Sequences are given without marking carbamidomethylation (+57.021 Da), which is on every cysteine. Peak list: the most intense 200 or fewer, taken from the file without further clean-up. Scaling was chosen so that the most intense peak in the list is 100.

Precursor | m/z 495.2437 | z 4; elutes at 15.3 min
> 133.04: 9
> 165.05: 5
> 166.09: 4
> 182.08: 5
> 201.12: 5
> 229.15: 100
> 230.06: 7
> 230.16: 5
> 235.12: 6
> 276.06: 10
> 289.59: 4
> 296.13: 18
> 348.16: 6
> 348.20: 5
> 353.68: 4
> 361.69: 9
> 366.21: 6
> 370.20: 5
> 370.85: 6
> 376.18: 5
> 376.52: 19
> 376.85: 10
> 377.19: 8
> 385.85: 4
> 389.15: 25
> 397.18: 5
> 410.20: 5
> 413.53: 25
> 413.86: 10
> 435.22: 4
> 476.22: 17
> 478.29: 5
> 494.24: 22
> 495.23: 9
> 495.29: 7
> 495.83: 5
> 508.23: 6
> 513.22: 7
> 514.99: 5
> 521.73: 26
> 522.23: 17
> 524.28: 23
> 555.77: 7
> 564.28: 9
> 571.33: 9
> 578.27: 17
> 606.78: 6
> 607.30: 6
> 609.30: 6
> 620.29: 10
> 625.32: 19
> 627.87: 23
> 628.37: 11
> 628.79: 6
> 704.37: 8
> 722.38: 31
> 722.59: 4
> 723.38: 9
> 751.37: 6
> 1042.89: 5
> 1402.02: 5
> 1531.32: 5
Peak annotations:
229.15	y(2) +PL
366.21	y(3) +H
524.28	y(5) +GT
625.32	y(6) +T
722.38	y(7) +P
361.69	y(7)++
276.06	b(2) +CD
389.15	b(3) +L
521.73	b(8)++
348.16	b(8)+++
578.27	b(9)++ +I
385.85	b(9)+++
628.79	b(10)++ +T
348.20	y(3)-H2O
704.37	y(7)-H2O
133.04	a(1)
235.12	internal HP
296.13	internal GTH
397.18	internal TGTH
494.24	internal PTGTH
230.16	y(2) 13C
522.23	b(8)++ 13C
723.38	y(7) 13C
Candidate sequences:
  CDLVHTRCITPTGTHPL (prob. 99%)
Mass error: -5.2 ppm
Matched intensity: 56%
Neutral mass: 1976.946 Da
Stretches of unproven order: C1-D2, V4-C8, G13-T14, P16-L17

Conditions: The peptides come from proteins digested with chymotrypsin. Spectra were recorded on Q Exactive using HCD fragmentation.